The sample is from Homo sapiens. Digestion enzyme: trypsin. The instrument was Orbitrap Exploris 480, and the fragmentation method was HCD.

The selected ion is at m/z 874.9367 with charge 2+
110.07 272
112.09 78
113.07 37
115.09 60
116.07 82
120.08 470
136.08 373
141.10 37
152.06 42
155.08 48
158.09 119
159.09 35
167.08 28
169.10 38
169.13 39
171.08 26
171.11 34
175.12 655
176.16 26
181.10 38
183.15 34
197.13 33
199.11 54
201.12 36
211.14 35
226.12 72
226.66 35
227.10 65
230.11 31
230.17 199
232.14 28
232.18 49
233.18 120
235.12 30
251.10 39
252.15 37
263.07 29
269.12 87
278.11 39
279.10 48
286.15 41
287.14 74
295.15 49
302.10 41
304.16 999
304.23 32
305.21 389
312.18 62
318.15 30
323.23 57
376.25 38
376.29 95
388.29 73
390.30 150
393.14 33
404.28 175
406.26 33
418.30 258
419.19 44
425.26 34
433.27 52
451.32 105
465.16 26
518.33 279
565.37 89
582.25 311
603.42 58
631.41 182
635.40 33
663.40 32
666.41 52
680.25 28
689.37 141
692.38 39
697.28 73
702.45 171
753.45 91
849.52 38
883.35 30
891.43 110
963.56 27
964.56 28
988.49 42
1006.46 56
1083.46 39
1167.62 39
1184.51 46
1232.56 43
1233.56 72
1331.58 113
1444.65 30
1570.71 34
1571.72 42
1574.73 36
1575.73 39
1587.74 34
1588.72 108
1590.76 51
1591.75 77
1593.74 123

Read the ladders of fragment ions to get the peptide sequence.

The uncharged mass of the precursor at m/z 874.9367 (2+) is 1747.859 Da.

Beginning at water plus a proton (19.018), read the y ions from the C-terminus:
y1 175.12: +156.10 = R
y2 304.16: +129.04 = E
y3 419.19: +115.03 = D
y4 582.25: +163.06 = Y
y5 697.28: +115.03 = D
y ion 883.35: +186.07 = a gap that may be W, or A + D, or E + G (this step gives no order)
y ion 1083.46: +200.11 = a gap that may be L/I + S, or T + V (this step gives no order)
y ion 1184.51: +101.05 = T
y ion 1331.58: +147.07 = F
From the end of the y ladder to the whole peptide (MH+): 417.29 = L/I with the terminal +304.21

b series, read from the N-terminus, beginning at a proton (1.007):
b1 418.30: +417.29 = L/I with the terminal +304.21
b2 565.37: +147.07 = F
b3 666.41: +101.04 = T
b4 753.45: +87.04 = S
b ion 1167.62: +414.17 = an open gap

Joining the ladders at b 753.45 and y 883.35: 113.07 = L/I

Partial sequence: [TMTpro]-LFTSL<gap 186.07>DYDER. Read L as L or I.

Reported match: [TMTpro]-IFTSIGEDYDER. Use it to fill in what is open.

- GE: calculated 186.064, observed 186.07
The peptide's calculated mass is 1747.859 Da.

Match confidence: 99%
Matched peaks:
m/z 112.09: immonium R-NH3
m/z 120.08: immonium F
m/z 136.08: immonium Y
m/z 158.09: y_1-NH3
m/z 171.11: IG internal
m/z 175.12: y_1
m/z 201.12: SI internal
m/z 251.10: DY-CO internal
m/z 279.10: DY internal
m/z 286.15: y_2-H2O
m/z 287.14: y_2-NH3
m/z 302.10: GED internal
m/z 304.16: y_2
m/z 305.21: tag ion
m/z 390.30: a_1
m/z 418.30: b_1
m/z 419.19: y_3
m/z 465.16: GEDY internal
m/z 565.37: b_2
m/z 582.25: y_4
m/z 666.41: b_3
m/z 680.25: y_5-NH3
m/z 697.28: y_5
m/z 753.45: b_4
m/z 883.35: y_7
m/z 1083.46: y_9
m/z 1167.62: b_8
m/z 1184.51: y_10
m/z 1331.58: y_11